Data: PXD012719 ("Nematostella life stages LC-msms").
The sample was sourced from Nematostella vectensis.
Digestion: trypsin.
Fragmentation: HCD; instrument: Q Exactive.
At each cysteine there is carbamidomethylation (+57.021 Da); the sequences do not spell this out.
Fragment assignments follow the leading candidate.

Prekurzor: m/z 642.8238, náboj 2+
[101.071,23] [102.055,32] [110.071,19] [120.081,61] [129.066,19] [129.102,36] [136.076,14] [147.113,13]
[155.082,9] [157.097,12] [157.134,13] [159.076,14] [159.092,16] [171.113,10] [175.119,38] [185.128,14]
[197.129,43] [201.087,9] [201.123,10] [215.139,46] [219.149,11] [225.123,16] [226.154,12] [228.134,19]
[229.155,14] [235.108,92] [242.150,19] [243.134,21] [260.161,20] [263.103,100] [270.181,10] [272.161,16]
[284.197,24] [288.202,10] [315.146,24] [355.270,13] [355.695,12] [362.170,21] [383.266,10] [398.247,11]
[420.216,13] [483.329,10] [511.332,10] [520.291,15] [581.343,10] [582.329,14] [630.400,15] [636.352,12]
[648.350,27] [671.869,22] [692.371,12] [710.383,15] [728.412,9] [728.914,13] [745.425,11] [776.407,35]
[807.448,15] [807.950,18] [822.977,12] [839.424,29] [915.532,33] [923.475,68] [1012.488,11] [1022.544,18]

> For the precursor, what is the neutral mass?
1283.633 Da, calculated as (m/z − 1.00728) × 2.

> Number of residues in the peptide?
Its length is 10 residues.

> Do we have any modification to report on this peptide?
No, nothing to report.

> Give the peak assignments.
immonium Q = 101.071, immonium F = 120.081, y_1 = 175.119, a_2 = 235.108, b_2 = 263.103, y_2 = 288.202, b_3 = 362.170, y_4 = 520.291, y_5 = 648.350, y_6 = 776.407, y_7 = 923.475, y_8 = 1022.544

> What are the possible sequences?
DFVFQQTMLR
Confidence in the match: secure

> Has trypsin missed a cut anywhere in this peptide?
Zero.

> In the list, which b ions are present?
b2 and b3.